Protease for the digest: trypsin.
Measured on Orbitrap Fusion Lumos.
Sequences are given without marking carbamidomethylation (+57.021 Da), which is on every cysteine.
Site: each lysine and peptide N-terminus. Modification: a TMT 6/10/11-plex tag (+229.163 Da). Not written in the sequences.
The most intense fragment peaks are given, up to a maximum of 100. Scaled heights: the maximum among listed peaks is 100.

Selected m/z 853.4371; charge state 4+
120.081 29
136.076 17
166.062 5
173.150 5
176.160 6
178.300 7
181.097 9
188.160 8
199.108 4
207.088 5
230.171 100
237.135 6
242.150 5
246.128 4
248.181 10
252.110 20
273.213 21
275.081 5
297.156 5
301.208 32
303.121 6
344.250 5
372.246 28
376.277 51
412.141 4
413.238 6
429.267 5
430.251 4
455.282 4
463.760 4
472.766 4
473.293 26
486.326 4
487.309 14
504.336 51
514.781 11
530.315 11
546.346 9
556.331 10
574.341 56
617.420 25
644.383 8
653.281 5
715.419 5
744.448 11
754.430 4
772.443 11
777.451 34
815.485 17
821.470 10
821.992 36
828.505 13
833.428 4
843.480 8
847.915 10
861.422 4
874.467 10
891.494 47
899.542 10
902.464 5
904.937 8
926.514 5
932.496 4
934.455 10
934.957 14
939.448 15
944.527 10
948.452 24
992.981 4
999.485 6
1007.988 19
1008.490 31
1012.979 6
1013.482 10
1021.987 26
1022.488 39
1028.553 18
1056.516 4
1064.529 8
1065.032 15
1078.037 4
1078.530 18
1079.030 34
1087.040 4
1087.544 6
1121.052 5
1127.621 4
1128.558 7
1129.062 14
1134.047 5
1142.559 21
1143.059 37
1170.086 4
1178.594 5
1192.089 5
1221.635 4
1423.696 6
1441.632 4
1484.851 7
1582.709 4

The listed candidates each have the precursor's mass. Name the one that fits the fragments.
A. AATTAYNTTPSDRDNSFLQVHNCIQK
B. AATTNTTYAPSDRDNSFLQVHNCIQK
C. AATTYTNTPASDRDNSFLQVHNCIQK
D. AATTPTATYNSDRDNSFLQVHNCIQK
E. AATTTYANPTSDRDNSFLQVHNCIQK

D. Matched b and y fragment ions: 21 for A, 21 for B, 21 for C, 24 for D and 21 for E.

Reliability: 99%
Peaks accounted for: {"230.17": "intact tag", "574.34": "b4", "376.28": "y1", "504.34": "y2", "891.49": "y5", "1022.49": "b17 2+ isotope", "1143.06": "b19 2+ isotope", "777.45": "y4", "1079.03": "b18 2+ isotope", "301.21": "b1", "120.08": "immonium F", "372.25": "b2", "473.29": "b3", "1021.99": "b17 2+", "617.42": "y3", "948.45": "b16 2+", "273.21": "a1", "1142.56": "b19 2+", "252.11": "internal HN", "1078.53": "b18 2+", "1028.55": "y6", "815.49": "a7", "136.08": "immonium Y", "939.45": "b16-H2O 2+", "487.31": "y2-NH3", "514.78": "y6 2+", "744.45": "a6", "772.44": "b6", "556.33": "b4-H2O", "1013.48": "b17-NH3 2+", "944.53": "b8", "874.47": "y5-NH3", "847.92": "b14 2+", "181.10": "internal TP-H2O", "546.35": "a4", "843.48": "b7", "904.94": "b15 2+", "1087.54": "y16-NH3 2+ isotope", "1012.98": "b17-H2O 2+", "1423.70": "b12", "237.14": "internal VH", "344.25": "a2", "1134.05": "b19-NH3 2+", "275.08": "internal NC", "926.51": "b8-H2O", "242.15": "internal LQ", "1192.09": "b20 2+", "754.43": "b6-H2O", "1087.04": "y16-NH3 2+", "486.33": "y2-H2O", "1221.64": "b10", "412.14": "internal HNC", "199.11": "internal TP", "1127.62": "y7", "455.28": "b3-H2O"}